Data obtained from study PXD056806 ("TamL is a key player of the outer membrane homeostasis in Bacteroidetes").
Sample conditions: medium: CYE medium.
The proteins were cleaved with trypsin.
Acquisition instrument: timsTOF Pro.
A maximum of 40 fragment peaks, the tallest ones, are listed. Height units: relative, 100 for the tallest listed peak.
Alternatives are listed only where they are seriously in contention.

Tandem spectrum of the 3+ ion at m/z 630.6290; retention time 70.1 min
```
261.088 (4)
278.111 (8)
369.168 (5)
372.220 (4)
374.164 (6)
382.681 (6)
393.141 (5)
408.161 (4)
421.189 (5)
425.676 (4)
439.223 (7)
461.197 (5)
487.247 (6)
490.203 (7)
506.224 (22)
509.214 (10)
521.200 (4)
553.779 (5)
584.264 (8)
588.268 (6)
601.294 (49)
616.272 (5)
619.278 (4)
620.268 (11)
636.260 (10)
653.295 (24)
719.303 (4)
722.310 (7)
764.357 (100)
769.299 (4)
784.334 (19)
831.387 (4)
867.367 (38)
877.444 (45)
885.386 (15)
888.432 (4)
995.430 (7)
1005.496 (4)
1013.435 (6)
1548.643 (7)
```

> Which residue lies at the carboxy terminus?
Lysine, K.

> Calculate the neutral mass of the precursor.
1888.865 Da, which is the difference m/z − 1.00728 multiplied by 3.

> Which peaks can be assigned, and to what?
261.088 b2-17, 278.111 b2, 372.220 y3, 374.164 y6-17^2+, 382.681 y6^2+, 393.141 internal YND, 408.161 internal EFM, 439.223 y7^2+, 487.247 y4, 506.224 b4, 521.200 internal YNDQ, 553.779 y9^2+, 584.264 y5-17, 601.294 y5, 636.260 b5-17, 653.295 b5, 764.357 y6, 784.334 b6, 867.367 b7-18, 877.444 y7, 885.386 b7, 995.430 b8-18, 1005.496 y8, 1013.435 b8

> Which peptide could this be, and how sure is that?
YNVEFMTQIYNDQPK
Estimated probability: 99%